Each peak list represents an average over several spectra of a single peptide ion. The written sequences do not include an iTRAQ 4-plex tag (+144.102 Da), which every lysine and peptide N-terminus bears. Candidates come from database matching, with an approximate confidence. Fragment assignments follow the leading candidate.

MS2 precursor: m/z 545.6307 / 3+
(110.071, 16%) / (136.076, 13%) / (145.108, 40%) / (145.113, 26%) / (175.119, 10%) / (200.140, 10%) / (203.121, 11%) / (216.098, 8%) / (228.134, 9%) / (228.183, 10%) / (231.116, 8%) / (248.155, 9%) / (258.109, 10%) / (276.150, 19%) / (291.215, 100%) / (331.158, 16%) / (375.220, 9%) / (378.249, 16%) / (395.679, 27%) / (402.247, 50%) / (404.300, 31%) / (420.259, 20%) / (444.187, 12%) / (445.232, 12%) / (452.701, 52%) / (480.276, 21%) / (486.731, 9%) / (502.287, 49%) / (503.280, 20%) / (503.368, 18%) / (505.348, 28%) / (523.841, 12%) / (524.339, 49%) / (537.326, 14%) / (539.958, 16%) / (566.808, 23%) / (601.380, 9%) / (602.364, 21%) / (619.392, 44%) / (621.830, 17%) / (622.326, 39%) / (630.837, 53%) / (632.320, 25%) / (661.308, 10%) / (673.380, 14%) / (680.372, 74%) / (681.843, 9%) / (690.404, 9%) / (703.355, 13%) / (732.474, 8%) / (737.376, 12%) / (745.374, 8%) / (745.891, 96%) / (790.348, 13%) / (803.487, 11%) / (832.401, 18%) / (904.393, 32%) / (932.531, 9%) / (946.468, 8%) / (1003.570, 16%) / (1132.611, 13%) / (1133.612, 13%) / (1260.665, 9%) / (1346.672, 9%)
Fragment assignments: 291.215 is y1 +K, 420.259 is y2 +E, 690.404 is y4 +NR, 803.487 is y5 +L, 402.247 is y5^2, 932.531 is y6 +E, 1003.570 is y7 +A, 502.287 is y7^2, 1132.611 is y8 +E, 566.808 is y8^2, 1260.665 is y9 +Q, 630.837 is y9^2, 680.372 is y10^2 +V, 276.150 is b1 +M, 375.220 is b2 +V, 503.280 is b3 +Q, 632.320 is b4 +E, 703.355 is b5 +A, 832.401 is b6 +E, 673.380 is y4-NH3, 621.830 is y9-H2O^2, 622.326 is y9-NH3^2, 248.155 is a1, 539.958 is p-NH3^3, 200.140 is internal VQ-CO, 228.134 is internal VQ, 258.109 is internal QE, 145.108 is tag ion, 1133.612 is y8 13C
Best candidate: MVQEAELNREK, very strong, 99%
Chemical formula: C63[13C]6H119N19[15N]2O22S; Monoisotopic mass: 1633.8701 Da; Cleavages seen: 9 of 10; Residues whose order the peaks leave open: N8-R9

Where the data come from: In terms of species, the sample is from Plasmodium falciparum. The peptide ions were fragmented by HCD.